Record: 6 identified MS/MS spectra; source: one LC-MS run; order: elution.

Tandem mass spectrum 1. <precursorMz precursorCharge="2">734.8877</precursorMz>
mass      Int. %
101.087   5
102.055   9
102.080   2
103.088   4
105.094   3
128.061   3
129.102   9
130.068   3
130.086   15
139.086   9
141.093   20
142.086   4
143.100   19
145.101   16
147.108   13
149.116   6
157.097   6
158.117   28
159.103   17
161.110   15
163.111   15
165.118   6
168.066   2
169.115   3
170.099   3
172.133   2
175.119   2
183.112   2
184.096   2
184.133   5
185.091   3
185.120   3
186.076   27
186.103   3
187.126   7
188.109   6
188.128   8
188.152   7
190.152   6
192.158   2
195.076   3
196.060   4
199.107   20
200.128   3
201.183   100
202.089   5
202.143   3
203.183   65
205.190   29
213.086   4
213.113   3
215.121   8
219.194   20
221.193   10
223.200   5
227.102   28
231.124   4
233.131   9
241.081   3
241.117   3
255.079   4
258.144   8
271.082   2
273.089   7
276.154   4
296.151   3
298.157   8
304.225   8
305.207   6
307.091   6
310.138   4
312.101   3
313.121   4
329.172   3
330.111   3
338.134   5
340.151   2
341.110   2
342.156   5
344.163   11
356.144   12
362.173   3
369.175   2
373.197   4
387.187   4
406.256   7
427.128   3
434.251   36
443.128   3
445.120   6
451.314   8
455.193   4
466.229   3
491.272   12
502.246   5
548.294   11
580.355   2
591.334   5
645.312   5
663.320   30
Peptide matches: {"[iTRAQ8plex]-EGGDPEEK[iTRAQ8plex]": "90%"}
Backbone bonds with an ion: 6 of 7
Explained peaks: [(102.055, "imm E"), (305.207, "intact tag"), (406.256, "a1"), (434.251, "b1"), (451.314, "y1"), (491.272, "b2"), (548.294, "b3"), (580.355, "y2"), (645.312, "b4-H2O"), (663.320, "b4")]

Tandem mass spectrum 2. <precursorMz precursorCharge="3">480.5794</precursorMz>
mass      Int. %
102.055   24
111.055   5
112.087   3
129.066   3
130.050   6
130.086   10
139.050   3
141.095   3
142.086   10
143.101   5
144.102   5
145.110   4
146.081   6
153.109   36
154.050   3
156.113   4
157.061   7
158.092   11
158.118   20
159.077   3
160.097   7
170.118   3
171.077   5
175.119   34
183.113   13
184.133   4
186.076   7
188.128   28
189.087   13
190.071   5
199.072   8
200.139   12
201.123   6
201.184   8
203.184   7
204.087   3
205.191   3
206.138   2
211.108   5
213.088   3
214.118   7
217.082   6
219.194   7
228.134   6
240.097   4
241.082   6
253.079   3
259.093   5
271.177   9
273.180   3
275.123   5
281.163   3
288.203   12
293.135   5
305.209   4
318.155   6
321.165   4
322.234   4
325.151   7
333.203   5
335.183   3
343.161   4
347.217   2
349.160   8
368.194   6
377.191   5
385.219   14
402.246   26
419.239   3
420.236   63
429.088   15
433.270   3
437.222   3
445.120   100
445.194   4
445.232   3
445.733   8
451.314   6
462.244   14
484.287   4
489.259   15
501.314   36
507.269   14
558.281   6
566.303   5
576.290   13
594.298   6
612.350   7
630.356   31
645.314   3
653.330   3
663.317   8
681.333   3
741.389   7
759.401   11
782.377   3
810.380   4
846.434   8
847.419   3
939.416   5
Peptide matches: {"[iTRAQ8plex]-DSSSEEVNLR": "99%"}
Backbone bonds with an ion: 9 of 9
Explained peaks: [(102.055, "imm E"), (112.087, "imm R-NH3"), (158.092, "y1-NH3"), (175.119, "y1"), (271.177, "y2-NH3"), (288.203, "y2"), (305.209, "intact tag"), (325.151, "int. EVN-H2O"), (343.161, "int. EVN"), (385.219, "y3-NH3"), (402.246, "y3"), (420.236, "b1"), (445.194, "int. SEEV"), (484.287, "y4-NH3"), (489.259, "b2-H2O"), (501.314, "y4"), (507.269, "b2"), (566.303, "a3"), (576.290, "b3-H2O"), (594.298, "b3"), (612.350, "y5-H2O"), (630.356, "y5"), (653.330, "a4"), (663.317, "b4-H2O"), (681.333, "b4"), (741.389, "y6-H2O"), (759.401, "y6"), (782.377, "a5"), (810.380, "b5"), (846.434, "y7"), (939.416, "b6")]

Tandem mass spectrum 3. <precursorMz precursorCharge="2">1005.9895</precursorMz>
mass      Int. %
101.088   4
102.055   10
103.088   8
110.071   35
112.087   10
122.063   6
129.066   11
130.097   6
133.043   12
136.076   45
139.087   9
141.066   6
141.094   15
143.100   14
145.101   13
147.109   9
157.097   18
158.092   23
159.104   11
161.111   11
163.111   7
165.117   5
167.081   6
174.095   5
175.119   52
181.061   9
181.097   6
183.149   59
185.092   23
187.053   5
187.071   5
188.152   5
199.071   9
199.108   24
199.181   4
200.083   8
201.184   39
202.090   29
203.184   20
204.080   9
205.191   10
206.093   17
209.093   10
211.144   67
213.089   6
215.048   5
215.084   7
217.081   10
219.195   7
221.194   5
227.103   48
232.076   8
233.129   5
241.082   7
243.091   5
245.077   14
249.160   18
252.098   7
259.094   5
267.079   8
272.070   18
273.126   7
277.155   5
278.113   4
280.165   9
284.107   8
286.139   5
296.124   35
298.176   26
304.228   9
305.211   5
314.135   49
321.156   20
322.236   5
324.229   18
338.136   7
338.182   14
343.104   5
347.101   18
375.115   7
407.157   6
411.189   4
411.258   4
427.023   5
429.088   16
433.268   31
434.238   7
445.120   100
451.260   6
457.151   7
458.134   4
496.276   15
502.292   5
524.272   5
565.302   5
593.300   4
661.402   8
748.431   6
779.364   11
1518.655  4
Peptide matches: {"[iTRAQ8plex]-QC[Carbamidomethyl]ADEEPESPLLYR": "99%"}
Backbone bonds with an ion: 8 of 13
Explained peaks: [(102.055, "imm E"), (112.087, "imm R-NH3"), (133.043, "imm C(cam)"), (136.076, "imm Y"), (158.092, "y1-NH3"), (175.119, "y1"), (305.211, "intact tag"), (321.156, "y2-NH3"), (338.182, "y2"), (433.268, "b1"), (434.238, "y3-NH3"), (451.260, "y3"), (565.302, "a2"), (593.300, "b2"), (661.402, "y5"), (748.431, "y6"), (779.364, "b4")]

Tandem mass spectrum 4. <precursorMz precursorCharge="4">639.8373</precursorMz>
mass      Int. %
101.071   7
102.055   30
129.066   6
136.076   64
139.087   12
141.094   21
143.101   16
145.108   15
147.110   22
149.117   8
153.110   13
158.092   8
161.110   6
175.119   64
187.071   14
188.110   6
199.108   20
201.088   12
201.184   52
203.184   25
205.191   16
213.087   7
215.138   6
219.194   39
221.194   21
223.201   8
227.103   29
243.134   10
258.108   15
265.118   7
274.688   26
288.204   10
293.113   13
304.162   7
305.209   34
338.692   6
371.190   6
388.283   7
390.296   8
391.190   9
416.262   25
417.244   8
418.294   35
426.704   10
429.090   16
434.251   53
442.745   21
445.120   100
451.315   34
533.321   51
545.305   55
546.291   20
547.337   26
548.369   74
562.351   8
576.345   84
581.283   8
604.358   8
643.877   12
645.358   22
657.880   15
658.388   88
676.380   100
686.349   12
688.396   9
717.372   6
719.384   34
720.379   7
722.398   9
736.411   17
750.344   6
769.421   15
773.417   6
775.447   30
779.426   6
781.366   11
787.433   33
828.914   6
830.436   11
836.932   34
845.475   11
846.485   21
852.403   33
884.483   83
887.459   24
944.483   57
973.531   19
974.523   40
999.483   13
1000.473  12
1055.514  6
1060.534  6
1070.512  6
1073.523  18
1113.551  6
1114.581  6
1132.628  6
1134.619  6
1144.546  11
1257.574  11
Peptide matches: {"[iTRAQ8plex]-LDADK[iTRAQ8plex]YENDPELEQIR": "99%"}
Backbone bonds with an ion: 15 of 15
Explained peaks: [(101.071, "imm Q"), (102.055, "imm E"), (136.076, "imm Y"), (158.092, "y1-NH3"), (175.119, "y1"), (288.204, "y2"), (305.209, "intact tag"), (371.190, "int. LEQ"), (390.296, "a1"), (416.262, "y3"), (418.294, "b1"), (442.745, "y7++"), (533.321, "b2"), (545.305, "y4"), (576.345, "b5++"), (604.358, "b3"), (657.880, "b6++"), (658.388, "y5"), (719.384, "b4"), (720.379, "b4 13C"), (722.398, "b7++"), (769.421, "y6-H2O"), (779.426, "b8++"), (787.433, "y6"), (836.932, "b9++"), (884.483, "y7"), (1113.551, "y9")]

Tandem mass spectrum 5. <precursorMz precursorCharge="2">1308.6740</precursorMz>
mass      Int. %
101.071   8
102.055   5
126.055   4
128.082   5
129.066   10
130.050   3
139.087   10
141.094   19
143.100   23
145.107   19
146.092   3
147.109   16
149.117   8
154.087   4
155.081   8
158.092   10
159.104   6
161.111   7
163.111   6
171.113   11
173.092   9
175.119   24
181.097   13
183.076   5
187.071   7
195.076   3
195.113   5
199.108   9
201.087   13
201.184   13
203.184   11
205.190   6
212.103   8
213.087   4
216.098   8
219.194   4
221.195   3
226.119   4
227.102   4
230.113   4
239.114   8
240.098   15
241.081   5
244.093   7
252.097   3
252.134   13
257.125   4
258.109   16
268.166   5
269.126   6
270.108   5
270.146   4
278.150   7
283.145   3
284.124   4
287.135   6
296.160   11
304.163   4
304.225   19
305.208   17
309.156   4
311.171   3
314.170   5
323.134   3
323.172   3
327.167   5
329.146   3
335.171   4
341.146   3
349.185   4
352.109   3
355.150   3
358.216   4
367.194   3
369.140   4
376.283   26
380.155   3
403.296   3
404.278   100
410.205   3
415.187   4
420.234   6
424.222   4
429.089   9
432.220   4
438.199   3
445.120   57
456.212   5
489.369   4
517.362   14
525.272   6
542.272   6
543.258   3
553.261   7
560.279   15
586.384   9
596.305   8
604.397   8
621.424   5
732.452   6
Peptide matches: {"[iTRAQ8plex]-VLSQATPPTAGEAELATDQQER": "90%"}
Backbone bonds with an ion: 8 of 21
Explained peaks: [(101.071, "imm Q"), (102.055, "imm E"), (158.092, "y1-NH3"), (175.119, "y1"), (212.103, "int. TAG-H2O"), (230.113, "int. TAG"), (240.098, "int. AGE-H2O"), (252.134, "int. ATP-H2O"), (258.109, "int. AGE"), (270.146, "int. ATP"), (278.150, "int. TPP-H2O"), (287.135, "y2-NH3"), (296.160, "int. TPP"), (304.163, "y2"), (305.208, "intact tag"), (314.170, "int. AEL"), (327.167, "int. PTAG"), (329.146, "int. AGEA"), (367.194, "int. ATPP"), (376.283, "a1"), (404.278, "b1"), (415.187, "y3-NH3"), (424.222, "int. PPTAG"), (432.220, "y3"), (456.212, "int. PTAGE"), (489.369, "a2"), (517.362, "b2"), (542.272, "y4-H2O"), (543.258, "y4-NH3"), (553.261, "int. PPTAGE"), (560.279, "y4"), (586.384, "b3-H2O"), (604.397, "b3"), (732.452, "b4")]

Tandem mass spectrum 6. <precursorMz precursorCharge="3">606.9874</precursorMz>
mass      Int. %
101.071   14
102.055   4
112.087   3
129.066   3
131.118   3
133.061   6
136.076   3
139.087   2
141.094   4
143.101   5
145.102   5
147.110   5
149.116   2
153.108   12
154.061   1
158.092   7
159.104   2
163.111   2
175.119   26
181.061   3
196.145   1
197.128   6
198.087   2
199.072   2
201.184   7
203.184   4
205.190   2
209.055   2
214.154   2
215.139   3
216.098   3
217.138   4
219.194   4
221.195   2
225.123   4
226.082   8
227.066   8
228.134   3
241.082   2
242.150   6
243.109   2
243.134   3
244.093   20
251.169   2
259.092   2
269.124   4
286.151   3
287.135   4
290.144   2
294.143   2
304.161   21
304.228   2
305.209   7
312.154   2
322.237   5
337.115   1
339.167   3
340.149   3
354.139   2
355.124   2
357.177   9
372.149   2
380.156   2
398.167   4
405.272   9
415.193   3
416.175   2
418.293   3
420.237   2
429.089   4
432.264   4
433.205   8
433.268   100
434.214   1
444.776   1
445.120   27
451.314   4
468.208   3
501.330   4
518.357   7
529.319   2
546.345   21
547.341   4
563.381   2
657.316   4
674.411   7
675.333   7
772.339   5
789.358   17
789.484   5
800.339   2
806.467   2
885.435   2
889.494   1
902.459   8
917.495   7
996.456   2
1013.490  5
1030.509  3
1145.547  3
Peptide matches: {"[iTRAQ8plex]-QIQDQLNELEER": "99%"}
Backbone bonds with an ion: 10 of 11
Explained peaks: [(101.071, "imm Q"), (102.055, "imm E"), (112.087, "imm R-NH3"), (158.092, "y1-NH3"), (175.119, "y1"), (214.154, "int. IQ-CO"), (215.139, "int. EL-CO"), (216.098, "int. QD-CO"), (225.123, "int. EL-H2O"), (228.134, "int. LN"), (241.082, "int. EE-H2O"), (242.150, "int. IQ"), (243.134, "int. EL"), (244.093, "int. QD"), (259.092, "int. EE"), (286.151, "y2-H2O"), (287.135, "y2-NH3"), (304.161, "y2"), (305.209, "intact tag"), (357.177, "int. IQD"), (372.149, "int. QDQ"), (405.272, "a1"), (415.193, "y3-H2O"), (416.175, "y3-NH3"), (433.205, "y3"), (433.268, "b1"), (434.214, "y3 13C"), (518.357, "a2"), (529.319, "b2-NH3"), (546.345, "b2"), (547.341, "b2 13C"), (657.316, "y5-H2O"), (674.411, "b3"), (675.333, "y5"), (772.339, "y6-NH3"), (789.358, "y6"), (885.435, "y7-NH3"), (889.494, "a5"), (902.459, "y7"), (917.495, "b5"), (1013.490, "y8-NH3"), (1030.509, "y8"), (1145.547, "y9")]

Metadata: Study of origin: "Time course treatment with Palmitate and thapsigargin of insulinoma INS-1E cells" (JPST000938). Sample organism: Rattus rattus. The digesting enzyme was trypsin. Fragmentation by HCD; spectra measured on LTQ Orbitrap Velos.